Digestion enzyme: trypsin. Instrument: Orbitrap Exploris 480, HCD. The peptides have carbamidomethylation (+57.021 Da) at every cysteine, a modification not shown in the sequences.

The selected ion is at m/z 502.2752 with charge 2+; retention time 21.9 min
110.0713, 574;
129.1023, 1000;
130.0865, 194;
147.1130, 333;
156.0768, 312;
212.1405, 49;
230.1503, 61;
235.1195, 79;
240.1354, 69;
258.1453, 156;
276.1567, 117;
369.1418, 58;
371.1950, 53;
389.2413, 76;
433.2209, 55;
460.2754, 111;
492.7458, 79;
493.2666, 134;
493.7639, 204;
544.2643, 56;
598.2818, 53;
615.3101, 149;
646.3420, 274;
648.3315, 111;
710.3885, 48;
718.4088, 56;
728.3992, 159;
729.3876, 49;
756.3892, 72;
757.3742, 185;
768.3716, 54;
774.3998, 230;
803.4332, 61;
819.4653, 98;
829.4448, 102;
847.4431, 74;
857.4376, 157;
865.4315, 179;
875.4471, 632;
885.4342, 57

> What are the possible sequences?
KTQGEALEK (prob. 99%)

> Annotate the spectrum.
129.1023 [y1-H2O] | 130.0865 [y1-NH3] | 147.1130 [y1] | 212.1405 [b2-H2O] | 230.1503 [b2] | 258.1453 [y2-H2O] | 276.1567 [y2] | 371.1950 [GEAL internal] | 389.2413 [y3] | 460.2754 [y4] | 493.2666 [precursor-H2O^2] | 493.7639 [precursor-NH3^2] | 598.2818 [b6-NH3] | 615.3101 [b6] | 646.3420 [y6] | 710.3885 [b7-H2O] | 728.3992 [b7] | 756.3892 [y7-H2O] | 757.3742 [y7-NH3] | 774.3998 [y7] | 829.4448 [a8] | 857.4376 [b8] | 875.4471 [y8]

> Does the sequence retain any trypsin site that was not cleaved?
1, namely after K1.

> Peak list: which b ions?
b2, b6, b7 and b8.

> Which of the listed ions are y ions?
y1, y2, y3, y4, y6, y7 and y8.

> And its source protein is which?
Malate dehydrogenase (mdh1aa, A0A8M1P861), residues 110 to 118.